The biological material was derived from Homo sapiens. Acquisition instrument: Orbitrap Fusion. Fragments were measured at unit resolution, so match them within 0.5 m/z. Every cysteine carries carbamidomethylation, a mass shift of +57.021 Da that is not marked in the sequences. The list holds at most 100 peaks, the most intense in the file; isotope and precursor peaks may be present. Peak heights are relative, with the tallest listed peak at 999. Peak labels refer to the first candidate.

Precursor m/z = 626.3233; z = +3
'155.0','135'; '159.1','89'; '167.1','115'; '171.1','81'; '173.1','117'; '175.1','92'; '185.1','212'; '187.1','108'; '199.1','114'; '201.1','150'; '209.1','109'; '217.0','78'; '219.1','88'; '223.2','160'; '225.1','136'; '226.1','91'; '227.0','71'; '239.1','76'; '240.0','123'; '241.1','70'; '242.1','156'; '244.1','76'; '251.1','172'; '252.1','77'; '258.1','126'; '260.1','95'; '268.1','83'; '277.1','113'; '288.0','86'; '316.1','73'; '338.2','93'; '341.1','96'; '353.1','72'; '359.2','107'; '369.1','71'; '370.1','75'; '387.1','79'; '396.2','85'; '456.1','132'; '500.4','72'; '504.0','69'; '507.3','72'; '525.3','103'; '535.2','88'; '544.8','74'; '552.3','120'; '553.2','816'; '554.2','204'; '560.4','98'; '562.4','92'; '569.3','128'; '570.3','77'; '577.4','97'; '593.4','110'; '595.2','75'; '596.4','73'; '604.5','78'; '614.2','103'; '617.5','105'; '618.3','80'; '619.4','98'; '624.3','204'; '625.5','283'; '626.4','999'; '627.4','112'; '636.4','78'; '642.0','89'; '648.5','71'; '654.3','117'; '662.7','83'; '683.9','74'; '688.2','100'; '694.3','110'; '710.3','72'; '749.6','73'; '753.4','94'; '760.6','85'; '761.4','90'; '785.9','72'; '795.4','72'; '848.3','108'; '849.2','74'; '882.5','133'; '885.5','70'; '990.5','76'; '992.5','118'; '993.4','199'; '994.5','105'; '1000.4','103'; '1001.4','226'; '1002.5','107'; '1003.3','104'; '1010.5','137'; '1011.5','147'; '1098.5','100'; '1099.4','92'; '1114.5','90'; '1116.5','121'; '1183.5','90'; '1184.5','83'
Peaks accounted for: y1 +R[Label:13C(6)15N(4)] at 185.1, y3 +SS at 359.2, y4 +P at 456.1, y5 +P at 553.2, y6 +A at 624.3, y7 +H at 761.4, y8 +S at 848.3, y11 +TSF at 1183.5, y12 2+ +V at 642.0, y13 2+ +H at 710.3, b2 +LG at 171.1, b3 +S at 258.1, b6 +VTH at 595.2, b7 +V at 694.3, b8 +T at 795.4, b11 +SFS at 1116.5, y1-H2O at 167.1, y3-H2O at 341.1, b9 or y17 2+ at 882.5, y5 M+1 at 554.2, y8 M+1 at 849.2, y11 M+1 at 1184.5
Top candidate: LGSVTHVTSFSHAPPSSR[Label:13C(6)15N(4)]
How sure: near certain, 99%
Other candidates: none close
Modifications: a heavy SILAC label on R18
Monoisotopic mass: 1875.9467 Da
Precursor mass error: +0.7 ppm
Bonds covered: 13 of 17
From protein: Smoothelin (SMTN, P53814)
Taxon: Homo sapiens
Neutral mass: 1875.948 Da